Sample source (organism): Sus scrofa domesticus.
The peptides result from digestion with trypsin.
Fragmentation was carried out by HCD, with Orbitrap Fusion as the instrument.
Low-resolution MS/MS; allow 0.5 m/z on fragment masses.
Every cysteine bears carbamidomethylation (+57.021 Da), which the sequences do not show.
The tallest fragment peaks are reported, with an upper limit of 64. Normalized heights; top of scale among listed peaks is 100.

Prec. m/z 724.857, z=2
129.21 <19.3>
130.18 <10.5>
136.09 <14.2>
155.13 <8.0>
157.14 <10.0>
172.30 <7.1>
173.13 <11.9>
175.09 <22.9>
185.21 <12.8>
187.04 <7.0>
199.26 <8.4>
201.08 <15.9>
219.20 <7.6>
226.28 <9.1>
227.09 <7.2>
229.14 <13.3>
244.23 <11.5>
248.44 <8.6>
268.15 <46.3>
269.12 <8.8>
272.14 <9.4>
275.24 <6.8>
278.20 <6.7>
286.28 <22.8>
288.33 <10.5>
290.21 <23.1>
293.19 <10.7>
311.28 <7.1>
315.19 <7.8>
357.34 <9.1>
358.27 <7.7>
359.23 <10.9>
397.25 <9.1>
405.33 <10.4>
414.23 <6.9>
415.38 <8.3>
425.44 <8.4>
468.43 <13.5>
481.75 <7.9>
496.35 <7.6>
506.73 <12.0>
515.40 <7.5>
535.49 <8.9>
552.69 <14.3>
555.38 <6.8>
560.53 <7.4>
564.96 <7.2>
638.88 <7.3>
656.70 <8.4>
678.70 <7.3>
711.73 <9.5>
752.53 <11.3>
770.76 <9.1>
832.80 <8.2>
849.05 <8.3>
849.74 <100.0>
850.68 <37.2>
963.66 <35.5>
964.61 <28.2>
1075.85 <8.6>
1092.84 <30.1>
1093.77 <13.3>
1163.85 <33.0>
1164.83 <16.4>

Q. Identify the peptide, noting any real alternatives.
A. ATLAENPSLFDDR
Posterior probability: 0.99

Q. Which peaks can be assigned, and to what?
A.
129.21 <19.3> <unknown>
130.18 <10.5> <unknown>
136.09 <14.2> <unknown>
155.13 <8.0> <b2-18>
157.14 <10.0> <y1-18>
172.30 <7.1> <unknown>
173.13 <11.9> <b2>
175.09 <22.9> <y1>
185.21 <12.8> <unknown>
187.04 <7.0> <unknown>
199.26 <8.4> <unknown>
201.08 <15.9> <unknown>
219.20 <7.6> <unknown>
226.28 <9.1> <unknown>
227.09 <7.2> <unknown>
229.14 <13.3> <unknown>
244.23 <11.5> <unknown>
248.44 <8.6> <unknown>
268.15 <46.3> <b3-18>
269.12 <8.8> <unknown>
272.14 <9.4> <unknown>
275.24 <6.8> <unknown>
278.20 <6.7> <unknown>
286.28 <22.8> <b3>
288.33 <10.5> <unknown>
290.21 <23.1> <y2>
293.19 <10.7> <unknown>
311.28 <7.1> <unknown>
315.19 <7.8> <unknown>
357.34 <9.1> <b4>
358.27 <7.7> <unknown>
359.23 <10.9> <unknown>
397.25 <9.1> <unknown>
405.33 <10.4> <y3>
414.23 <6.9> <unknown>
415.38 <8.3> <unknown>
425.44 <8.4> <y7(2+)>
468.43 <13.5> <b5-18>
481.75 <7.9> <unknown>
496.35 <7.6> <unknown>
506.73 <12.0> <unknown>
515.40 <7.5> <unknown>
535.49 <8.9> <unknown>
552.69 <14.3> <unknown>
555.38 <6.8> <unknown>
560.53 <7.4> <unknown>
564.96 <7.2> <unknown>
638.88 <7.3> <y11(2+)>
656.70 <8.4> <unknown>
678.70 <7.3> <unknown>
711.73 <9.5> <unknown>
752.53 <11.3> <y6>
770.76 <9.1> <unknown>
832.80 <8.2> <unknown>
849.05 <8.3> <unknown>
849.74 <100.0> <y7>
850.68 <37.2> <y7 iso1>
963.66 <35.5> <y8>
964.61 <28.2> <unknown>
1075.85 <8.6> <unknown>
1092.84 <30.1> <y9>
1093.77 <13.3> <y9 iso1>
1163.85 <33.0> <y10>
1164.83 <16.4> <y10 iso1>

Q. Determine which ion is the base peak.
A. The m/z 849.74 peak is y7, meaning the last 7 residues (PSLFDDR), charge 1+.